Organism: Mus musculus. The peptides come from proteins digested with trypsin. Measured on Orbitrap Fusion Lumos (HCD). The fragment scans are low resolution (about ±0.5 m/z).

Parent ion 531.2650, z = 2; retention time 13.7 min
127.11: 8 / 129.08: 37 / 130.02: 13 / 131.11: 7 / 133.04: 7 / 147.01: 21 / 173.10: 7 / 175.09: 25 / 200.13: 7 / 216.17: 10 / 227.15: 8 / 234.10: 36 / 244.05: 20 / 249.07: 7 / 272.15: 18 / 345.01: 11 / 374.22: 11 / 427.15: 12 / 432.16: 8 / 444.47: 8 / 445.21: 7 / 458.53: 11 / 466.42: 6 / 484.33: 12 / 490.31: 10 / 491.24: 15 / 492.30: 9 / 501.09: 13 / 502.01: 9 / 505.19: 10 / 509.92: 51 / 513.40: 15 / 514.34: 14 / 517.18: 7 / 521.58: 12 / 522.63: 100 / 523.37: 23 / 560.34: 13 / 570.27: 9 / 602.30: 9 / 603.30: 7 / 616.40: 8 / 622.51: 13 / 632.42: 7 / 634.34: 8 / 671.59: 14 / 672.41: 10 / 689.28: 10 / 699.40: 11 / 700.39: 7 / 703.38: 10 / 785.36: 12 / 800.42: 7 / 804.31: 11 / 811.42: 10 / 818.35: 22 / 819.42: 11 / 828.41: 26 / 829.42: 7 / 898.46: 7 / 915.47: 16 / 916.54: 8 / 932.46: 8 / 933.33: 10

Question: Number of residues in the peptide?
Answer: Peptide length = 8 residues.

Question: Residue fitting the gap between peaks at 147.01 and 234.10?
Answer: The gap amounts to 87.09; the matching residue is serine (S) at residue mass 87.03.

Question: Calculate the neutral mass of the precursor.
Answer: Applying (m/z − 1.00728) × 2 yields 1060.515 Da.

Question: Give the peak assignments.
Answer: 147.01 y1 +K | 234.10 y2 +S | 200.13 b1 +(carb)-R | 570.27 b4 +QLE | 699.40 b5 +E | 828.41 b6 +E | 915.47 b7 +S | 129.08 y1-H2O | 216.17 y2-H2O | 811.42 b6-NH3 | 898.46 b7-NH3 | 800.42 a6 | 522.63 precursor-H2O^2 | 829.42 b6 isotope | 916.54 b7 isotope

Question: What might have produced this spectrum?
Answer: (carb)-RQLEEESK
Estimated probability: 85%

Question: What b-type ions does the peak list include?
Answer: b1, b4, b5, b6 and b7.

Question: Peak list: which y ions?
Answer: y1 and y2.

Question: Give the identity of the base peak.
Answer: For m/z 522.63, the assignment is precursor-H2O^2: the whole peptide after loss of water.

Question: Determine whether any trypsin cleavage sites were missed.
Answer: 1, on the C-terminal side of R1.